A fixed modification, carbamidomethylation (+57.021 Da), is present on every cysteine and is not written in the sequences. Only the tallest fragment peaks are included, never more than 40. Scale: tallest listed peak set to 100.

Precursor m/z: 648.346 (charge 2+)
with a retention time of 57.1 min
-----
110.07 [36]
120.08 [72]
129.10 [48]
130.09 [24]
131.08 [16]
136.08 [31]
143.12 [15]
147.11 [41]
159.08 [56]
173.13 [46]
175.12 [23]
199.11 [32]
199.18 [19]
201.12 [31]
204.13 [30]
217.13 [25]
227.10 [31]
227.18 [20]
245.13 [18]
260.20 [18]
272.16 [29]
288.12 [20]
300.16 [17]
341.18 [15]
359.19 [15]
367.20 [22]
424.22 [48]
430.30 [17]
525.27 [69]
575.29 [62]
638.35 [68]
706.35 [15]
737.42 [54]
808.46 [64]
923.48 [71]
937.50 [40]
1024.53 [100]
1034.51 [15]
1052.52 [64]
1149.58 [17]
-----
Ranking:
1. TGLSEAVLTGYGK (confidence 0.99)
Mods: none
Elemental formula: C57H94N14O20
Calculated mass: 1294.6769 Da
Explained intensity: 62%
Bonds covered: 11 of 12
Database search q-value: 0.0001
Organism: Dehalobacter restrictus
Residues whose order the peaks leave open: T1-G2
Ions assigned: y1-H2O = 129.10, y1-NH3 = 130.09, a2 = 131.08, immonium Y = 136.08, y1 = 147.11, b2 = 159.08, internal LS-CO = 173.13, internal LS = 201.12, y2 = 204.13, b3 = 272.16, internal SEA = 288.12, internal EAV = 300.16, b4-H2O = 341.18, b4 = 359.19, y3 = 367.20, y4 = 424.22, y5 = 525.27, y6 = 638.35, y7 = 737.42, y8 = 808.46, y9 = 937.50, y10 = 1024.53, b12 = 1149.58

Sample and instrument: The sample was prepared from Dehalobacter restrictus. Proteins were proteolysed with trypsin. Fragmentation: HCD; instrument: Orbitrap Exploris 480.